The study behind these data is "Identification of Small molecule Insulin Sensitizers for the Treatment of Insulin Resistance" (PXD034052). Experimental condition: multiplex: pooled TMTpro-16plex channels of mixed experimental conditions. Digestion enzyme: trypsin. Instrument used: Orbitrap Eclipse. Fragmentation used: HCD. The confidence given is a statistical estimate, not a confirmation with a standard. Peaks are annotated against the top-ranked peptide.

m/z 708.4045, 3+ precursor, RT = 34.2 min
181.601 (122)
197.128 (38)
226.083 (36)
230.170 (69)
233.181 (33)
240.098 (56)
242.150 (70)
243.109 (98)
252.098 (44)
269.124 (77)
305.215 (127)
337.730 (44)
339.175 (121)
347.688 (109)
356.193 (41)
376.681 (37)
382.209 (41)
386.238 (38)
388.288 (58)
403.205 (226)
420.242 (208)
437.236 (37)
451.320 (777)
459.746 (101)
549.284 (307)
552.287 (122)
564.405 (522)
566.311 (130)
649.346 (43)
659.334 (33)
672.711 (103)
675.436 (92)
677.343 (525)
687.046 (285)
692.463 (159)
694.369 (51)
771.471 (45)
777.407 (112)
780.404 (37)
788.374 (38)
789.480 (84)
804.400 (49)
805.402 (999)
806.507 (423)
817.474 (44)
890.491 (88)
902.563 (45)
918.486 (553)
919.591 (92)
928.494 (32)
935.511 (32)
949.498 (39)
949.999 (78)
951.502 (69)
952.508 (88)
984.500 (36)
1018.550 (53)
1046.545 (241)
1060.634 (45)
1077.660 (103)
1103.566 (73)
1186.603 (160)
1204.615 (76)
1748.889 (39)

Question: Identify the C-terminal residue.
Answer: Lysine (K).

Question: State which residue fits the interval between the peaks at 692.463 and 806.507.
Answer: The peaks are 114.044 apart, matching asparagine (N) with residue mass 114.043.

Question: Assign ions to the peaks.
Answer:
internal QL 242.150
internal NQ 243.109
tag ion 305.215
internal INQ 356.193
b1 420.242
y1 451.320
b2 549.284
y2 564.405
a3 649.346
b3-H2O 659.334
y3-NH3 675.436
b3 677.343
y3 692.463
a4 777.407
b4-NH3 788.374
y4-NH3 789.480
b4 805.402
y4 806.507
a5 890.491
y5-NH3 902.563
b5 918.486
y5 919.591
a6 1018.550
b6 1046.545
y7-NH3 1060.634
y7 1077.660
b7 1103.566
b8-H2O 1186.603
b8 1204.615

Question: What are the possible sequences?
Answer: [TMTpro]-DEQQLQGTINQLK[TMTpro] (99%)

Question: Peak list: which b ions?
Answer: b1, b2, b3, b4, b5, b6, b7 and b8.

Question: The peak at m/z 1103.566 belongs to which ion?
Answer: Identity of m/z 1103.566: b7 - the first 7 residues (DEQQLQG), charge 1+.

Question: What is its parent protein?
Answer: Early endosome antigen 1 (Eea1, Q8BL66), residues 953 to 965.